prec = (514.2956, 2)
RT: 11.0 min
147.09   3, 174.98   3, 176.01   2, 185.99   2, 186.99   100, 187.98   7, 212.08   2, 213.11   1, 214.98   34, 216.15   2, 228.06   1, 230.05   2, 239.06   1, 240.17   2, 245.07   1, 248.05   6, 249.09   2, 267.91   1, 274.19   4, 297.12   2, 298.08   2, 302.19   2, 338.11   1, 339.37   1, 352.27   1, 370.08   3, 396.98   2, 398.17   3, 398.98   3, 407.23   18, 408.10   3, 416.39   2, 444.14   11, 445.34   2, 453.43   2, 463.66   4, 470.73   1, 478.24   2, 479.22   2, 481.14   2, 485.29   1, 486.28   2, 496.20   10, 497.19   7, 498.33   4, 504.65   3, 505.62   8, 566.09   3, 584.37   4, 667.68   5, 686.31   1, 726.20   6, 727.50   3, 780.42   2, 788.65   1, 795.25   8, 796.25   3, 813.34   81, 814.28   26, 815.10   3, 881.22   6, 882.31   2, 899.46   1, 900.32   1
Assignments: 147.09 = y1 | 186.99 = a2 | 214.98 = b2 | 248.05 = y2 | 274.19 = a3 | 398.98 = b4 | 407.23 = y8++ | 444.14 = y4 | 463.66 = y9++ | 566.09 = b6-H2O | 726.20 = y7 | 795.25 = y8-H2O | 813.34 = y8 | 814.28 = y8 isotope | 881.22 = b9 | 882.31 = b9 isotope
Proposed peptide: TLSN[Ammonia-loss]GKPVTK, probability 0.60 or another sequence or form, probability 0.40
Measured neutral mass: 1026.577 Da

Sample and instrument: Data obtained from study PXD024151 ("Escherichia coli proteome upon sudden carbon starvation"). In terms of species, the sample is from Escherichia coli. Recorded for this sample: material: cells. Digestion was done with trypsin. Instrument = LTQ Orbitrap Elite; fragmentation = CID. MS2 resolution: low (0.5 m/z tolerance).